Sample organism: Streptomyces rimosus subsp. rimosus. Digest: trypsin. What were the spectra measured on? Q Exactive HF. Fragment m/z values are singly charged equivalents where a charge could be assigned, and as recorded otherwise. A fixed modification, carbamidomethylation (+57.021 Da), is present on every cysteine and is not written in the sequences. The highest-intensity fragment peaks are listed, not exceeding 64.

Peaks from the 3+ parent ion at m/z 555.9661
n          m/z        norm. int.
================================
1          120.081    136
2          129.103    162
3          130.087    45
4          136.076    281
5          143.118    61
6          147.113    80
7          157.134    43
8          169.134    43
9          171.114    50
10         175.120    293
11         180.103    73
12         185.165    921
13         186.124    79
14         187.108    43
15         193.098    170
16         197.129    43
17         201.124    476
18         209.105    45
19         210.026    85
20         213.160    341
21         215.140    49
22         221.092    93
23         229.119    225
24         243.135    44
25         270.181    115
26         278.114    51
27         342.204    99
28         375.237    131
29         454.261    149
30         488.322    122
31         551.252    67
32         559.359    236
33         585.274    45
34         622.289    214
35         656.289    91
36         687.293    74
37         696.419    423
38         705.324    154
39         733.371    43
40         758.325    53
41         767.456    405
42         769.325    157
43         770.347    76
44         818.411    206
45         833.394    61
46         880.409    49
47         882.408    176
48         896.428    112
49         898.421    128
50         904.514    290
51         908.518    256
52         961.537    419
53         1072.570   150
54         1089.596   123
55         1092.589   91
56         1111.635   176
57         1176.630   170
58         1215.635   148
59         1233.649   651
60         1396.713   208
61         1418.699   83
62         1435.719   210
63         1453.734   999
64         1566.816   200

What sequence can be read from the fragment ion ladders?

Precursor: m/z 555.9661; charge: 3+; neutral mass: 1664.876 Da.

y ladder, starting at 19.018 for water plus a proton, read from the C-terminus:
y1 175.120: +156.102 = R
y3 375.237: +200.117 = a gap consistent with L/I + S, or T + V
y4 488.322: +113.085 = L/I
y5 559.359: +71.037 = A
y6 696.419: +137.060 = H
y7 767.456: +71.037 = A
y8 904.514: +137.058 = H
y9 961.537: +57.023 = G
y10 1089.596: +128.059 = Q
y11 1176.630: +87.034 = S
y12 1233.649: +57.019 = G
y13 1396.713: +163.064 = Y
y14 1453.734: +57.021 = G
y15 1566.816: +113.082 = L/I
Difference between MH+ and the last y ion: 99.07 = V

We read the b series from the N-terminus, starting from a proton (1.007):
b2 213.160: +212.153 = a gap consistent with L/I + V
b3 270.181: +57.021 = G

That gives VLGYGSQGHAHAL[200.117]R; these steps do not settle the rest. Read L as L or I.

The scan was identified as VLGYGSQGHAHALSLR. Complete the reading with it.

200.117 Da is SL, whose residues add up to 200.116.
Calculated mass 1664.875 Da; observed 1664.876 Da.

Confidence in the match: 0.99
What each peak is: {"175.120": "y1", "375.237": "y3", "488.322": "y4", "559.359": "y5", "696.419": "y6", "767.456": "y7", "904.514": "y8", "961.537": "y9", "1089.596": "y10", "1176.630": "y11", "1233.649": "y12", "1396.713": "y13", "1453.734": "y14", "1566.816": "y15", "213.160": "b2", "270.181": "b3", "1072.570": "y10-NH3", "1215.635": "y12-H2O", "1435.719": "y14-H2O", "882.408": "b9-NH3", "185.165": "a2", "143.118": "int LG-CO", "171.114": "int LG", "193.098": "int GY-CO", "201.124": "int LS", "209.105": "int HA", "221.092": "int GY", "278.114": "int GYG", "136.076": "Y immonium"}